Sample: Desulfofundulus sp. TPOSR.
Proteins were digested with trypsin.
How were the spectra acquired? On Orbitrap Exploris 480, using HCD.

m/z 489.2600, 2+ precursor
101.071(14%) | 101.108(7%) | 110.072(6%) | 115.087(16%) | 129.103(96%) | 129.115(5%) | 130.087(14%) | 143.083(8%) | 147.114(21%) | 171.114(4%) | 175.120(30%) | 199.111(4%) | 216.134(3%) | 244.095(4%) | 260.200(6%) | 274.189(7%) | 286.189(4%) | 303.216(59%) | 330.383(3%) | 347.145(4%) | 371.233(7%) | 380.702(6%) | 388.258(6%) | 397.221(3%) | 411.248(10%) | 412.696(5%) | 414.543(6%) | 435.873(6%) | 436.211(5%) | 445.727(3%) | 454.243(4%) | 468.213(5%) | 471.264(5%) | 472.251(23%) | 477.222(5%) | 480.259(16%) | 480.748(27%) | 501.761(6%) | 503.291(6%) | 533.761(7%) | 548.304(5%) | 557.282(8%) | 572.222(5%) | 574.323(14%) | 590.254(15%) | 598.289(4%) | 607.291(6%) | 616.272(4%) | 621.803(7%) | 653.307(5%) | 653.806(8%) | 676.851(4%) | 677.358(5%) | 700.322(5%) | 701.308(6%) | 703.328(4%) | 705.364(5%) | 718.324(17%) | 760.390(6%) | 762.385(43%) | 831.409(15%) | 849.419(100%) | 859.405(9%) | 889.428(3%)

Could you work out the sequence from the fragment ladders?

With m/z 489.2600 and charge 2+, the precursor has a neutral mass of 976.505 Da.

y ladder from the C-terminus, baseline water + proton = 19.018:
y1 147.114: +128.096 = K
y2 260.200: +113.086 = L/I
y3 388.258: +128.058 = Q
y4 503.291: +115.033 = D
y5 574.323: +71.032 = A
y6 705.364: +131.041 = M
y7 762.385: +57.021 = G
y8 849.419: +87.034 = S
Gap from the last y ion to MH+: 128.09 = K

Beginning at a proton (1.007), read the b ions from the N-terminus:
b2 216.134: +215.127 = a gap that may be K + S (this step gives no order)
b? 718.324: +502.190 = residues left unassigned
b? 831.409: +113.085 = L/I
The gap from the last b ion to the whole peptide (MH+, less water) is 128.09, which corresponds to K

The peptide that matches is KSGMADQIK, with a calculated mass of 976.501 Da. These steps cannot tell L from I.

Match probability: 99%
Interpreted peaks:
  849.419 y8
  129.103 y1-H2O
  762.385 y7
  480.748 prec-NH3²⁺
  147.114 y1
  718.324 b7
  480.259 prec-H2O²⁺
  831.409 b8
  130.087 y1-NH3
  574.323 y5
  101.071 imm. Q
  371.233 y3-NH3
  101.108 a1
  388.258 y3
  260.200 y2
  503.291 y4
  705.364 y6
  244.095 DQ internal
  199.111 b2-NH3
  216.134 b2